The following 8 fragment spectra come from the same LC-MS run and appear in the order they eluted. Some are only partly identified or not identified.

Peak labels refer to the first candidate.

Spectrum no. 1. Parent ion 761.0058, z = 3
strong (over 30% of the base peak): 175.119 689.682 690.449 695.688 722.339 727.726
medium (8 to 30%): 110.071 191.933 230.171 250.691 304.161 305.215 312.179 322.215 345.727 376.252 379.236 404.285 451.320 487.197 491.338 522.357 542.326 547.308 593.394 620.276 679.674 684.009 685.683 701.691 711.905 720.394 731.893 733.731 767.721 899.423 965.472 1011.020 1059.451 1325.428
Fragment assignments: {"y1": 175.12, "y2": 312.18, "cleaved tag": 305.22, "b4-H3PO4^2": 379.24, "imm(H)": 110.07, "y7": 899.42, "b3-H3PO4^2": 322.22, "y8": 1059.45}
Likeliest peptide: [TMTpro]-RLS[Phospho]NSS[Phospho]LC[Carbamidomethyl]SIEEEHR, probability 55%; or [TMTpro]-RLS[Phospho]NS[Phospho]SLC[Carbamidomethyl]SIEEEHR, probability 35%
The fragments leave the site open.
Protein: Ral GTPase-activating protein subunit alpha-2 (Ralgapa2, A3KGS3); Position in protein: 371-385

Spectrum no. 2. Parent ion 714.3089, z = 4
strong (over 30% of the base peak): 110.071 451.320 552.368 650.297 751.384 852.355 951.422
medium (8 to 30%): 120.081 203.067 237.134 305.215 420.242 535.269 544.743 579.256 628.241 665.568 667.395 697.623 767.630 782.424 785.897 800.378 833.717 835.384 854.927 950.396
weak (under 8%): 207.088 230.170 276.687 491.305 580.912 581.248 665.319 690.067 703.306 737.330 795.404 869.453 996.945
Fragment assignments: {"b5": 852.36, "y1": 451.32, "imm(H)": 110.07, "y2": 552.37, "b6": 951.42, "y10-H3PO4^2": 751.38, "b3": 650.30, "y3": 667.40, "b8-H3PO4^2": 579.26, "b2": 535.27, "y4": 782.42, "int VH": 237.13, "b8^2": 628.24, "y10^2": 800.38, "imm(F)": 120.08, "int DS": 203.07, "b7^2": 544.74, "b1": 420.24, "cleaved tag": 305.22, "y5": 869.45, "y2^2": 276.69, "b4": 737.33}
Likeliest peptide: [TMTpro]-DDDSDVHS[Phospho]PRYS[Phospho]FSDDTK[TMTpro], probability 80%; or [TMTpro]-DDDSDVHS[Phospho]PRY[Phospho]SFSDDTK[TMTpro], probability 10%; or [TMTpro]-DDDSDVHS[Phospho]PRYSFS[Phospho]DDTK[TMTpro], probability 5%
The fragments leave the site open.
Protein: Sorbin and SH3 domain-containing protein 1 (Sorbs1, Q62417); Position in protein: 243-260

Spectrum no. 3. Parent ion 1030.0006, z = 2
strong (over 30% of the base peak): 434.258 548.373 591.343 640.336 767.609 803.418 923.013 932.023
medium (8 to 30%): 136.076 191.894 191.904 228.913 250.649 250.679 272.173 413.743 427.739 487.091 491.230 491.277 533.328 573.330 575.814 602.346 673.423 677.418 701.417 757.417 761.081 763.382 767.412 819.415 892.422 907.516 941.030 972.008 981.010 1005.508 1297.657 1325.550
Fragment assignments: {"y2": 548.37, "b1": 434.26, "p-H3PO4^2": 981.01, "b3-H3PO4": 602.35, "b4-H3PO4": 701.42, "b2": 533.33, "y3": 677.42, "y5": 907.52}
Likeliest peptide: [TMTpro]-EVS[Phospho]VS[Phospho]SVTEEPK[TMTpro], probability 40%; or [TMTpro]-EVS[Phospho]VSS[Phospho]VTEEPK[TMTpro], probability 40%; or [TMTpro]-EVSVS[Phospho]S[Phospho]VTEEPK[TMTpro], probability 15%
The fragments leave the site open.
Protein: Protein ELYS (Ahctf1, Q8CJF7); Position in protein: 1926-1937

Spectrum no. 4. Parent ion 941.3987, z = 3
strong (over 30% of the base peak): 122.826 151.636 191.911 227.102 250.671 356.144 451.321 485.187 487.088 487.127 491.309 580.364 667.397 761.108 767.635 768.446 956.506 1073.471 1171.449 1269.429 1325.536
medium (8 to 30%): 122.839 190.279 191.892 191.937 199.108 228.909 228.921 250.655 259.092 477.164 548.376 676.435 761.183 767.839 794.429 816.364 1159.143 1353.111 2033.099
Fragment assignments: {"b7-H3PO4": 1171.45, "y6": 956.51, "int EPEE": 485.19, "int EPE": 356.14, "y1": 451.32, "y4": 768.45, "y3": 667.40, "b7": 1269.43, "y2": 580.36}
Likeliest peptide: [TMTpro]-ES[Phospho]ES[Phospho]DQEPEEEIGMTSEK[TMTpro], probability 90%
Calculated monoisotopic mass: 2821.1787 Da; Protein: Ankyrin-2 (Ank2, Q8C8R3); Position in protein: 1425-1442

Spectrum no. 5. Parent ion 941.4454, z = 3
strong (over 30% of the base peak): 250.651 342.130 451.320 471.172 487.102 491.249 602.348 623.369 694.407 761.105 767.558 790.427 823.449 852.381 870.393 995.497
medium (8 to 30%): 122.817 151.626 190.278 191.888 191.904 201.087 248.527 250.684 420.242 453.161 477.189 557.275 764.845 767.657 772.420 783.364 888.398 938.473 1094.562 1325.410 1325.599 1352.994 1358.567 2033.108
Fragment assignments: {"y3": 623.37, "y1": 451.32, "y7": 995.50, "y4": 694.41, "b5-H2O": 870.39, "int PEDE": 471.17, "int PED": 342.13, "b3-H3PO4": 602.35, "y5": 823.45, "b5-H3PO4": 790.43, "y8": 1094.56, "b4-H2O": 783.36, "int AE": 201.09, "b5": 888.40, "b9": 1358.57, "y6": 938.47, "b1": 420.24}
Likeliest peptide: [TMTpro]-DS[Phospho]LTSPEDELGAEVGDEAGDK[TMTpro], probability 95%
Calculated monoisotopic mass: 2821.3040 Da; Protein: Protein FAM171A2 (Fam171a2, A2A699); Position in protein: 784-804

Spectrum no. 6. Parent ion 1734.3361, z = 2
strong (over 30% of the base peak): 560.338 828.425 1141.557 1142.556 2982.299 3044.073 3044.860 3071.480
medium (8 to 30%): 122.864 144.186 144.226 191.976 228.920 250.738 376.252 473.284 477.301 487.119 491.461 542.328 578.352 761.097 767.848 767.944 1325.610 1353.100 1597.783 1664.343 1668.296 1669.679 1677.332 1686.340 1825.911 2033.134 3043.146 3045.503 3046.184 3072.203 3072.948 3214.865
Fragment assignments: {"b3-H2O": 560.34, "y10 13C": 1142.56, "y10": 1141.56, "y7": 828.43, "b1": 376.25, "y4": 473.28, "y14": 1597.78, "b2": 477.30, "y16": 1825.91, "b3": 578.35}
Likeliest peptide: [TMTpro]-ATTPQLT[Phospho]DVSEDLDQQSLPSEPEEALNR, probability 55%; or [TMTpro]-ATTPQLTDVS[Phospho]EDLDQQSLPSEPEEALNR, probability 20%; or [TMTpro]-ATT[Phospho]PQLTDVSEDLDQQSLPSEPEEALNR, probability 15%
The fragments leave the site open.
Protein: Reticulophagy regulator 2 (Retreg2, Q6NS82); Position in protein: 323-350

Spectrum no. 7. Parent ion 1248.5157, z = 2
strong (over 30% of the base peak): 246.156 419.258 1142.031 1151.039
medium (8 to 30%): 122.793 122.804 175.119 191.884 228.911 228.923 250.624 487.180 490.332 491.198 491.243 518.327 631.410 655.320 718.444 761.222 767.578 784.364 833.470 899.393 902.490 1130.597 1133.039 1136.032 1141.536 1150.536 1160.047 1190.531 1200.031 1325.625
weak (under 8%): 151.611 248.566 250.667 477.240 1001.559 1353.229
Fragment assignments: {"y2": 246.16, "b1": 419.26, "b2": 518.33, "b3": 631.41, "y6": 784.36, "b5": 833.47, "y7": 899.39, "y1": 175.12, "b4": 718.44, "a2": 490.33, "y5": 655.32, "b8-H3PO4": 1130.60, "b6-H3PO4": 902.49, "b7-H3PO4": 1001.56}
Likeliest peptide: [TMTpro]-NVLSDS[Phospho]VESS[Phospho]DDEFFDAR, probability 50%; or [TMTpro]-NVLSDS[Phospho]VES[Phospho]SDDEFFDAR, probability 45%
The fragments leave the site open.
Protein: Membrane-associated phosphatidylinositol transfer protein 3 (Pitpnm3, Q3UHE1); Position in protein: 22-39

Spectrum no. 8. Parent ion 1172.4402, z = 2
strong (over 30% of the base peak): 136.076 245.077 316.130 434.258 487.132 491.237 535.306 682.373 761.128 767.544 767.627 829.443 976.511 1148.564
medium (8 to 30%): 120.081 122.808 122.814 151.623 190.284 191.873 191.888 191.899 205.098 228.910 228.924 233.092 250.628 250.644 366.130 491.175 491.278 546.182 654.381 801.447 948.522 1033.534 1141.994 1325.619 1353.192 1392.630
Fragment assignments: {"b3": 682.37, "b4": 829.44, "b1": 434.26, "b5": 976.51, "b7": 1148.56, "b2": 535.31, "imm(Y)": 136.08, "a3": 654.38, "y3-H3PO4": 366.13, "b6": 1033.53, "imm(F)": 120.08, "a4": 801.45, "b9": 1392.63, "a5": 948.52}
Likeliest peptide: [TMTpro]-ETFFFGDEDEDDES[Phospho]YD, probability 98%
Calculated monoisotopic mass: 2342.8589 Da; Protein: Cullin-9 (Cul9, Q80TT8); Position in protein: 2515-2530

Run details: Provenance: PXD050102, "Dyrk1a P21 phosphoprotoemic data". The sample analysed here came from Mus musculus. Whole brains snap-frozen, trypsin-digested, fractionated by solid-phase extraction; phosphopeptides enriched by site-specific antibody immunoaffinity (protein A beads); LC-MS/MS on Orbitrap Fusion. Recorded for this sample: material: whole brain; time: postnatal day 21; extract: phosphopeptide immunoaffinity enrichment. The protease here was trypsin. Acquisition: HCD on Orbitrap Fusion.